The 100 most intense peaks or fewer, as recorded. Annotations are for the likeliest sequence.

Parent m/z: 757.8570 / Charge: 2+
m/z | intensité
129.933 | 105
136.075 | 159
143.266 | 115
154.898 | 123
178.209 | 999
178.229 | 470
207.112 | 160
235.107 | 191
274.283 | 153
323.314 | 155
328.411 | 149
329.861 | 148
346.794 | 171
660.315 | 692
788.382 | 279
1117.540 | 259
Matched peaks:
immonium Y: 136.075
a(2): 207.112
b(2): 235.107
y(5): 660.315
y(6): 788.382
y(8): 1117.540
Peptide: YAYSK[GG]QPEVC[Carbamidomethyl]R (90%)
Modifications: a diglycine remnant of ubiquitin on K5 and carbamidomethylation on C10
Formula: C65H99N19O21S
Mass error: +0.7 ppm
Backbone bonds with an ion: 4 of 10
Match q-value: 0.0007
Protein: Protein adenylyltransferase SelO, mitochondrial (SELENOO, Q9BVL4)
Location: 373-383
Species: Homo sapiens

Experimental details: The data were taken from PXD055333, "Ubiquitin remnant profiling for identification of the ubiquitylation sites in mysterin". Sampled organism(s): Homo sapiens. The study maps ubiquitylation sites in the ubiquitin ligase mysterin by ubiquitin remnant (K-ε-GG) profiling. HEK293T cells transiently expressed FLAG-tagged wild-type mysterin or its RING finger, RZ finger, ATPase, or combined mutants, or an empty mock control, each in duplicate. The sample: strain: HEK293T; material: cells; genotype: mysterin RZ finger mutant (H4509A) overexpression; extract: K-ε-GG ubiquitin remnant peptide enrichment. Protease for the digest: trypsin. Instrument: Orbitrap Fusion Lumos, HCD.